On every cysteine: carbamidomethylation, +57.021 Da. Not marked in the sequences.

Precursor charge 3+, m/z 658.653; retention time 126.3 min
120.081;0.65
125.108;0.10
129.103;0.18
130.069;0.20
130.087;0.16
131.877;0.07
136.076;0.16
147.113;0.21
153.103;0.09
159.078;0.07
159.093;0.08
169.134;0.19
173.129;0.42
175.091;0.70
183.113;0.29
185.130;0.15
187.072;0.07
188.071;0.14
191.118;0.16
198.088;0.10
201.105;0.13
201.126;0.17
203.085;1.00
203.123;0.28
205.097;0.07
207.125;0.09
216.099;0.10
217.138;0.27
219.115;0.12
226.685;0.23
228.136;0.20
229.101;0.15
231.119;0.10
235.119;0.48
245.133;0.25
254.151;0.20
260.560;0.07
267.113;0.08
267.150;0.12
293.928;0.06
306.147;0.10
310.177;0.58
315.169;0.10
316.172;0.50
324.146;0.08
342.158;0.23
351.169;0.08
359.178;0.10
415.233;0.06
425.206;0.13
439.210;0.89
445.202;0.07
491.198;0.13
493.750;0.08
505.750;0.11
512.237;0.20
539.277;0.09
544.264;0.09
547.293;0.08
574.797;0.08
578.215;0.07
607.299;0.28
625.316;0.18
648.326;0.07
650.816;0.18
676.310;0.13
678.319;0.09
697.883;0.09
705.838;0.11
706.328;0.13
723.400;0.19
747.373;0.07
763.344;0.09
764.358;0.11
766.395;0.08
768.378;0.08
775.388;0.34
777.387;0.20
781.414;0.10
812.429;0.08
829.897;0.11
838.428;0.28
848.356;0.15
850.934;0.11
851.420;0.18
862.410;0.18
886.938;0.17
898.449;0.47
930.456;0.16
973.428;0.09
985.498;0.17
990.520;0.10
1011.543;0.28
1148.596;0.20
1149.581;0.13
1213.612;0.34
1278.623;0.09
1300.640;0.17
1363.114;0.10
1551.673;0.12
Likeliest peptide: MAIMVQSPMFDGKVPHW
Confidence in the match: 0.99
Molecular formula: C90H136N22O22S3
Calculated monoisotopic mass: 1972.9362 Da
Backbone bonds with an ion: 10 of 16
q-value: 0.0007
Protein: Poly [ADP-ribose] polymerase 1 (PARP1, P09874)
Residues: 35-51
Protein's organism: Homo sapiens
Neutral mass: 1972.937 Da
Termini: one end was not made by the enzyme
Order not shown by the fragments: M1-A2, M4-Q6, P8-M9, G12-V14
Fragment ions:
203.085 → b2
439.210 → y3
175.091 → a2
120.081 → imm(F)
316.172 → b3
1213.612 → y10
607.299 → y10²⁺
838.428 → y7
342.158 → y2
723.400 → y6
650.816 → y11²⁺
1300.640 → y11
985.498 → y8
491.198 → PMFD internal
706.328 → y12-NH3²⁺
705.838 → y12-H2O²⁺
829.897 → y14²⁺
315.169 → VQS internal
359.178 → MVQ internal
159.093 → imm(W)
768.378 → b14²⁺
324.146 → y2-H2O
205.097 → y1

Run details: The biological source of the sample is Homo sapiens. Cleaved with trypsin. Peptides were fragmented with HCD and the spectra were recorded on Orbitrap Exploris 480.